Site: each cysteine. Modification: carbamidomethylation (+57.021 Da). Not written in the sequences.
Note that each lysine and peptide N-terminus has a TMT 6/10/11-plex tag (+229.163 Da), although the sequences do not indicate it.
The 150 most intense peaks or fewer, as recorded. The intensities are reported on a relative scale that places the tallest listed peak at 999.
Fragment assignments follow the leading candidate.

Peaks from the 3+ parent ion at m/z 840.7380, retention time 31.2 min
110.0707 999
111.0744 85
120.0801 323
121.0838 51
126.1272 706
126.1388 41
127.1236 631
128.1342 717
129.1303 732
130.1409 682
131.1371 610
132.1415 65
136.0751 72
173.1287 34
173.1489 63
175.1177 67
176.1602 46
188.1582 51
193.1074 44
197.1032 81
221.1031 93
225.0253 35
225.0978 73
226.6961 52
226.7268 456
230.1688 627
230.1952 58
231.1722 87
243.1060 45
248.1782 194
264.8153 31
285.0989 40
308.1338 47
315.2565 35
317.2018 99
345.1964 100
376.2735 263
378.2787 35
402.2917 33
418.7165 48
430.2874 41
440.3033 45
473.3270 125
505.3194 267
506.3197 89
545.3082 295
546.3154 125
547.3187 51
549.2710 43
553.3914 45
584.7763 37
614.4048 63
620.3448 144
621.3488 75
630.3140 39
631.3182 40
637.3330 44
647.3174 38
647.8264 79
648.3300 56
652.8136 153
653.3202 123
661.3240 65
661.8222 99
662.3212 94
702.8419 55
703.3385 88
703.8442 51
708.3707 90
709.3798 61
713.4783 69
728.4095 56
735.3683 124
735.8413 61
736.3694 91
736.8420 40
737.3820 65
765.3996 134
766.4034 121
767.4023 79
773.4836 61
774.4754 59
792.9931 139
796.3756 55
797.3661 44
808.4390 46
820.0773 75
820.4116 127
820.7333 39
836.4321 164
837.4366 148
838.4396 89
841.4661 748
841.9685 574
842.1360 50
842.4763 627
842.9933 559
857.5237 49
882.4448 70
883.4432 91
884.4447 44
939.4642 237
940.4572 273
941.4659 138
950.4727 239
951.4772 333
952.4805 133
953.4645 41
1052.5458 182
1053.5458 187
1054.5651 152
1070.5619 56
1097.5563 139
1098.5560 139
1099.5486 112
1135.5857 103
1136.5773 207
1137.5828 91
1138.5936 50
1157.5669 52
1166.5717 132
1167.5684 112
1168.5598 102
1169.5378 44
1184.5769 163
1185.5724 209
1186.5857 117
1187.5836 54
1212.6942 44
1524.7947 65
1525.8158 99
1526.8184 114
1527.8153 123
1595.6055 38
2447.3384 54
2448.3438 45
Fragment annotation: 376.2735 -> y1 +K | 505.3194 -> y2 +E | 620.3448 -> y3 +D | 735.3683 -> y4 +D | 882.4448 -> y5 +F | 939.4642 -> y6 +G | 1052.5458 -> y7 +L | 317.2018 -> b1 +S | 430.2874 -> b2 +L | 545.3082 -> b3 +D | 708.3707 -> b4 +Y | 765.3996 -> b5 +G | 836.4321 -> b6 +A | 950.4727 -> b7 +N | 1097.5563 -> b8 +F | 1184.5769 -> b9 +S | 661.3240 -> b10++ +H | 1135.5857 -> y8-CH4SO | 703.3385 -> y10-H2O++ | 1166.5717 -> b9-H2O | 652.8136 -> b10-NH3++ | 402.2917 -> a2 | 808.4390 -> a6 | 243.1060 -> internal-GAN | 110.0707 -> Imm-H | 120.0801 -> Imm-F | 136.0751 -> Imm-Y | 230.1688 -> cleaved tag | 126.1272 -> reporter ion | 127.1236 -> reporter ion | 128.1342 -> reporter ion | 129.1303 -> reporter ion | 130.1409 -> reporter ion | 131.1371 -> reporter ion | 111.0744 -> Imm-H isotope | 121.0838 -> Imm-F isotope | 132.1415 -> reporter ion isotope | 231.1722 -> cleaved tag isotope | 506.3197 -> y2 isotope | 546.3154 -> b3 isotope | 547.3187 -> b3 2nd isotope | 621.3488 -> y3 isotope | 653.3202 -> b10-NH3++ isotope | 661.8222 -> b10++ isotope | 662.3212 -> b10++ 2nd isotope | 703.8442 -> y10-H2O++ isotope | 709.3798 -> b4 isotope | 736.3694 -> y4 isotope | 737.3820 -> y4 2nd isotope | 766.4034 -> b5 isotope | 767.4023 -> b5 2nd isotope | 837.4366 -> b6 isotope | 838.4396 -> b6 2nd isotope | 940.4572 -> y6 isotope | 941.4659 -> y6 2nd isotope | 1053.5458 -> y7 isotope | 1054.5651 -> y7 2nd isotope | 1098.5560 -> b8 isotope | 1099.5486 -> b8 2nd isotope | 1167.5684 -> b9-H2O isotope | 1168.5598 -> b9-H2O 2nd isotope | 1185.5724 -> b9 isotope | 1186.5857 -> b9 2nd isotope | 1187.5836 -> b9 3rd isotope
Match: SLDYGANFSHM[+15.9949]LGFDDEK (secure)
PTMs: oxidation on M11; Formula: C106[13C]8H168N24[15N]2O36S; Error: -4.9 ppm; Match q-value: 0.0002

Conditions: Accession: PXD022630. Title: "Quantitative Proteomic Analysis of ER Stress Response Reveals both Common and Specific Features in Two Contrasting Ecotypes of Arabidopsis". The sample originates from Arabidopsis thaliana. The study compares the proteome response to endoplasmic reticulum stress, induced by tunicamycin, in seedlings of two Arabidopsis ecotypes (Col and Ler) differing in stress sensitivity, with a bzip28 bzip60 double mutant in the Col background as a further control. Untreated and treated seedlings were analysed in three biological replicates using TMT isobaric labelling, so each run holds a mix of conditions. Experimental condition: material: whole seedlings. Proteolytic enzyme: trypsin. These are HCD spectra acquired on Q Exactive.